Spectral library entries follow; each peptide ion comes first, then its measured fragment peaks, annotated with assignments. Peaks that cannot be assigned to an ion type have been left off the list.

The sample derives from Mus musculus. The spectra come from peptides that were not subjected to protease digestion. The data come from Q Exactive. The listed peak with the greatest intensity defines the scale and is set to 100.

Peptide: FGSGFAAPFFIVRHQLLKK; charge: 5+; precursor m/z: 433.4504
1525.933, 100 [y12]
1281.812, 78 [y10]
1428.879, 70 [y11]
120.081, 54 [Imm-F]
217.133, 34 [int(PF-CO)]
129.102, 32 [y1-H2O]
549.244, 16 [b6-H2O]
245.128, 16 [int(PF)]
567.254, 14 [b6]
147.112, 10 [y1]
496.218, 9 [b5]
1021.663, 9 [y8]
539.259, 9 [a6]
130.086, 8 [y1-NH3]
468.221, 8 [a5]
392.194, 7 [int(PFF)]
275.207, 7 [y2]
205.097, 6 [b2]
349.150, 6 [b4]
267.148, 5 [int(FF-CO)]
321.156, 5 [a4]
242.186, 5 [int(LK)]
331.139, 4 [b4-H2O]
478.208, 4 [b5-H2O]
295.143, 4 [int(FF)]
388.291, 3 [y3]
292.129, 3 [b3]
177.101, 3 [a2]
276.133, 3 [int(GFA)]
274.118, 3 [b3-H2O]
257.196, 2 [y2-H2O]
Certainty: firm

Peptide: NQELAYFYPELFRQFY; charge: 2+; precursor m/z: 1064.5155
1099.555, 100 [y8]
1572.746, 72 [y11]
1409.685, 70 [y10]
1262.617, 66 [y9]
1643.791, 57 [y12]
372.150, 51 [b3]
243.108, 44 [b2]
120.081, 34 [Imm-F]
136.076, 24 [Imm-Y]
1756.871, 21 [y13]
226.081, 19 [b2-NH3]
485.233, 18 [b4]
556.271, 17 [b5]
355.124, 12 [b3-NH3]
613.310, 11 [y4]
539.243, 11 [b5-NH3]
760.377, 11 [y5]
873.459, 10 [y6]
468.208, 8 [b4-NH3]
719.335, 7 [b6]
702.306, 6 [b6-NH3]
1081.535, 6 [y8-H2O]
866.395, 5 [b7]
1002.492, 4 [y7]
258.106, 4 [int(QE)]
1012.435, 4 [b8-NH3]
371.190, 4 [int(QEL)]
643.356, 4 [int(PELFR)]
538.260, 4 [b5-H2O]
849.369, 4 [b7-NH3]
227.102, 3 [int(PE)]
Certainty: firm